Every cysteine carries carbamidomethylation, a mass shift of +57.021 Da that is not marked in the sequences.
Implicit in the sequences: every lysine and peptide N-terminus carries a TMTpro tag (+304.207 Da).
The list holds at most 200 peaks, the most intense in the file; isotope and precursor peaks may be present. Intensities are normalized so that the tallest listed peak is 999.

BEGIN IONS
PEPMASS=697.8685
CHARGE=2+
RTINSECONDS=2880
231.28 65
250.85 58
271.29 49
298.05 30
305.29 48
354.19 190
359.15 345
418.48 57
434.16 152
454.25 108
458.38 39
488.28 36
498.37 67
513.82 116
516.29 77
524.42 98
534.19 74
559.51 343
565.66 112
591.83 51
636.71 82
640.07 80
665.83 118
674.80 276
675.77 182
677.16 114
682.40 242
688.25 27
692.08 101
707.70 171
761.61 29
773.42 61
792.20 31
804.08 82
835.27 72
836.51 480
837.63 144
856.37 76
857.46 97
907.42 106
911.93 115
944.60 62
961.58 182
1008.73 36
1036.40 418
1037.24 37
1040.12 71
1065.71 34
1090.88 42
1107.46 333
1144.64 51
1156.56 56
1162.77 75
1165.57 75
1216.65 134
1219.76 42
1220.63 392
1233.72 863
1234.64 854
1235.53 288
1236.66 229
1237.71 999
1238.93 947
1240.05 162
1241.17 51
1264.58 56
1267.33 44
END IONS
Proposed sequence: EMAAEAEALR
Estimated probability: 99%
Elemental formula: C52[13C]7H100N14[15N]2O20S
Monoisotopic mass: 1393.7196 Da
Cleavages seen: 7 of 9
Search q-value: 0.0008
Protein's organism: Mus musculus
Neutral mass: 1393.722 Da
Order not shown by the fragments: M2-A4
Ions assigned: 359.15 = y3; 434.16 = b1; 488.28 = y4; 559.51 = y5; 688.25 = y6; 836.51 = b5; 837.63 = b5 isotope; 907.42 = b6; 944.60 = y9-17; 961.58 = y9; 1036.40 = b7; 1037.24 = b7 isotope; 1107.46 = b8; 1220.63 = b9

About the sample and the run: Sample organism: Mus musculus. Mouse liver proteins digested with trypsin, peptides labelled with TMTpro 16-plex, pooled 1:1 across channels, C18 SPE; Orbitrap Eclipse LC-MS with hrMS2, SPS-MS3 or RTS-MS3 acquisition, with or without FAIMS. Sample details: material: liver; mixed channels: liver from 8 mouse strains (129S1/SvImJ, A/J, C57BL/6J, CAST/EiJ, NOD/ShiLtJ, NZO/HlLtJ, PWK/PhJ, WSB/EiJ). Digestion of the proteins employed trypsin. The instrument was Orbitrap Eclipse, and the fragmentation method was CID. MS2 resolution: low (0.5 m/z tolerance).